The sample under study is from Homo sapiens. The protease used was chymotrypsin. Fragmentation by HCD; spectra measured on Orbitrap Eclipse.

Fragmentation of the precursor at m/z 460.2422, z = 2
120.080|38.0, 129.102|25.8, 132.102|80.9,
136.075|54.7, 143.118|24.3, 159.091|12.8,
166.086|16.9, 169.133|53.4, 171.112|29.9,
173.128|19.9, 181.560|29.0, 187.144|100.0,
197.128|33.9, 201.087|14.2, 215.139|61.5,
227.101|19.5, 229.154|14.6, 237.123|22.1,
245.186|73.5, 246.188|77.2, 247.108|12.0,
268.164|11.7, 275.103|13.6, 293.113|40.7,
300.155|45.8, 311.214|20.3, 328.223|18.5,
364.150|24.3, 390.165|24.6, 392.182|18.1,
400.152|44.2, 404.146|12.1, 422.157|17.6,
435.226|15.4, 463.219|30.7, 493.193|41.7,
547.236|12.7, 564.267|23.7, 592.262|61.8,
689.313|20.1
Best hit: VAEYEPVL (99%)
Monoisotopic mass: 918.4698 Da | Mass error: -0.0 ppm | Protein's organism: Homo sapiens | Precursor neutral mass: 918.470 Da
Labelled peaks: y(1) (132.102), y(3) (328.223), b(2) (171.112), b(3) (300.155), b(4) (463.219), b(5) (592.262), b(6) (689.313), a(2) (143.118), a(4) (435.226), a(5) (564.267), internal AEY (364.150), internal YEP (390.165), internal EYE-H2O (404.146), internal EYE (422.157), internal AEYE (493.193), immonium Y (136.075)